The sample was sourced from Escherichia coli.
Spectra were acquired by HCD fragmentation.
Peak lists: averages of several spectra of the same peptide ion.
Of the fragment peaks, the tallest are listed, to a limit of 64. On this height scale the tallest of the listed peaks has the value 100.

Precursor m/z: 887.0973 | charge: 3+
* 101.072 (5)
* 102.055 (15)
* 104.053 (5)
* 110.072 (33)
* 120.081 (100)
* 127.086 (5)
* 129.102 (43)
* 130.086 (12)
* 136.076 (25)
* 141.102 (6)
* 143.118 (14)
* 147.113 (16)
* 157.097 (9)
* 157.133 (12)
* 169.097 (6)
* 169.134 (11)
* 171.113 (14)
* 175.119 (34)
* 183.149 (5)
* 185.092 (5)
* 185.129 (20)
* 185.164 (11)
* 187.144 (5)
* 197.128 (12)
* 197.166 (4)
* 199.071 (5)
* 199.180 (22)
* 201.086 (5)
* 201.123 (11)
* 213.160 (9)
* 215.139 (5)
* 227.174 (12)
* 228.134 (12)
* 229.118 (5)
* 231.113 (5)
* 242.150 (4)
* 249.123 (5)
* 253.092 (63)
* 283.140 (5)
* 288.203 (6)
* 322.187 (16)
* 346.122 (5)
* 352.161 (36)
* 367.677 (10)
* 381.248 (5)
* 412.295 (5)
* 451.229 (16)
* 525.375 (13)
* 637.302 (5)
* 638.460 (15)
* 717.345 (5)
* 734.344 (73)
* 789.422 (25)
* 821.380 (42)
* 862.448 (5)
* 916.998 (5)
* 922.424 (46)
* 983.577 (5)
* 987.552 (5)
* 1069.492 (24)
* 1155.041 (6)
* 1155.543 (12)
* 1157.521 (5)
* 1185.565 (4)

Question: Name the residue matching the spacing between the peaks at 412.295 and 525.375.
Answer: Measured gap 113.080 versus residue mass 113.084: a match to leucine or isoleucine (L/I).

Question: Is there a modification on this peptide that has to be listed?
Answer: No.

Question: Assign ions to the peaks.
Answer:
m/z 175.12: y1 +R
m/z 322.19: y2 +F
m/z 451.23: y3 +E
m/z 734.34: y6 +PAD
m/z 367.68: y6++
m/z 821.38: y7 +S
m/z 922.42: y8 +T
m/z 1069.49: y9 +F
m/z 412.30: b4
m/z 525.38: b5 +L
m/z 638.46: b6 +I
m/z 983.58: b9 +TDE
m/z 141.10: PA-CO internal
m/z 143.12: AV-CO internal
m/z 157.10: SP-CO internal
m/z 157.13: IA-CO internal
m/z 169.10: PA internal
m/z 171.11: AV internal
m/z 185.09: SP internal
m/z 185.13: IA internal
m/z 185.16: VL-CO internal
m/z 187.14: IT-CO internal
m/z 197.13: IT-H2O internal
m/z 199.18: LI-CO internal
m/z 213.16: VL internal
m/z 215.14: IT internal
m/z 227.17: LI internal
m/z 231.11: FT-H2O internal
m/z 249.12: FT internal
m/z 346.12: TDE internal
m/z 102.06: imm. E
m/z 120.08: imm. F

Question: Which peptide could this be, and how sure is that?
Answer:
1. KIAVLITDEFEDSEFTSPADEFR (firm, 99%)

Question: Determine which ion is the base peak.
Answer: The ion at m/z 120.081 is imm. F, corresponding to the immonium ion of phenylalanine.

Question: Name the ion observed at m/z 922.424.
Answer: m/z 922.424: y8, the last 8 residues (TSPADEFR), charge 1+.